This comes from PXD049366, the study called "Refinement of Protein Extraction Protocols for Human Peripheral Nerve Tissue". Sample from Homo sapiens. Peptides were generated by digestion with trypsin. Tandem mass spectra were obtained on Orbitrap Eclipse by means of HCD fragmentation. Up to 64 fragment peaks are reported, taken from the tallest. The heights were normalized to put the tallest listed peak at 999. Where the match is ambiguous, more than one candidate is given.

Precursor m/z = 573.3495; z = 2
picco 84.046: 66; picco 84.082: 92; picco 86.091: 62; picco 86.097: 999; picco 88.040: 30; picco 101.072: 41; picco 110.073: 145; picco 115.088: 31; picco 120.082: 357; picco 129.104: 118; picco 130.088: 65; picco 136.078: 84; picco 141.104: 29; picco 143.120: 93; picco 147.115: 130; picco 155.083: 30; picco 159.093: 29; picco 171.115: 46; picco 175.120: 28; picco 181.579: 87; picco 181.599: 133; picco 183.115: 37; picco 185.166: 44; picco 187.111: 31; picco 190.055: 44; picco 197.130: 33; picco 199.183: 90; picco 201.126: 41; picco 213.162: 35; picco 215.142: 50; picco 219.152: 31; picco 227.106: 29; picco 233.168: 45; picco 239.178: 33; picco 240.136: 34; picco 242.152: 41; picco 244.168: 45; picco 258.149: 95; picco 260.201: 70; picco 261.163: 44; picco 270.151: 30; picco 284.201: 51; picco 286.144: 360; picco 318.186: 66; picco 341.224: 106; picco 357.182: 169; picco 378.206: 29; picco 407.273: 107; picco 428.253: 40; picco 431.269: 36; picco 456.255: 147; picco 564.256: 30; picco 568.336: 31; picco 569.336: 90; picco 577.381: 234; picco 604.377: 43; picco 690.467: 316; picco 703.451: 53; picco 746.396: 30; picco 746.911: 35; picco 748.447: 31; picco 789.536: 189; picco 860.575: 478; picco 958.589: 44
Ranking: {"DGLAVLGIFLK": 0.75, "DGIAVIGIFLK": 0.25}
I/L variants: identical fragment masses.
Peak labels for the first candidate: 84.08 (Imm-K-17) | 86.10 (Imm-L/I) | 88.04 (a1) | 120.08 (Imm-F) | 129.10 (y1-18) | 130.09 (y1-17) | 143.12 (internal GL-28) | 147.12 (y1) | 171.12 (internal GL) | 185.17 (internal VL-28) | 213.16 (internal VL) | 233.17 (internal IF-28) | 242.15 (internal GLA) | 258.15 (a3) | 260.20 (y2) | 261.16 (internal IF) | 284.20 (internal LAV) | 286.14 (b3) | 318.19 (internal GIF) | 341.22 (internal GLAV) | 357.18 (b4) | 407.27 (y3) | 431.27 (internal LGIF) | 456.26 (b5) | 569.34 (b6) | 577.38 (y5) | 690.47 (y6) | 789.54 (y7) | 860.58 (y8)